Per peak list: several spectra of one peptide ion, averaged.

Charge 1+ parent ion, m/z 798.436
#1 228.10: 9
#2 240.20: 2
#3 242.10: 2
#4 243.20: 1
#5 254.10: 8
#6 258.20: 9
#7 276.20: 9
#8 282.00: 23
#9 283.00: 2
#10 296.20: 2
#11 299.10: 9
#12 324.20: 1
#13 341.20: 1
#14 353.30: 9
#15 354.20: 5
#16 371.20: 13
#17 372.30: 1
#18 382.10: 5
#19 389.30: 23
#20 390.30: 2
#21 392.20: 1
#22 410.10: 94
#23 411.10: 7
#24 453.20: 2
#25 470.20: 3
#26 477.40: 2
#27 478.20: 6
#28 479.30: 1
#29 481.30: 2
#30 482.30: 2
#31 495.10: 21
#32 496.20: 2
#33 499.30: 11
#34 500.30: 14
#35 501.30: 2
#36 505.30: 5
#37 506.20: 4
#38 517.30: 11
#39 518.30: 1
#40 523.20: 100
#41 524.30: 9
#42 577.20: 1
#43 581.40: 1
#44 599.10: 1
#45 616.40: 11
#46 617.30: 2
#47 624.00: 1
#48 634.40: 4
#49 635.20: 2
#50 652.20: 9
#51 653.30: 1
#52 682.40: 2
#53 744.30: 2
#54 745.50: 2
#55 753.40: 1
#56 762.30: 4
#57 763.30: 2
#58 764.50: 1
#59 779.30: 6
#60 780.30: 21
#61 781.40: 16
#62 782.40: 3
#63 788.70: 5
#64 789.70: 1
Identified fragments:
276.20	y2 +EK
389.30	y3 +I
517.30	y4 +Q
616.40	y5 +V
282.00	b3 +Q(pyro)AV
410.10	b4 +Q
523.20	b5 +I
652.20	b6 +E
258.20	y2-H2O
371.20	y3-H2O
499.30	y4-H2O
254.10	a3
780.30	prec-H2O
372.30	y3-H2O M+1
390.30	y3 M+1
411.10	b4 M+1
518.30	y4 M+1
524.30	b5 M+1
617.30	y5 M+1
653.30	b6 M+1
Assignment: Q(pyro)AVQIEK (99%)
Calculated monoisotopic mass: 797.4283 Da
Organism: Escherichia coli
Stretches of unproven order: Q1-A2

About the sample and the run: Material from Escherichia coli was analysed. Precursor fragmentation: CID. Fragment m/z values are accurate only to about 0.5.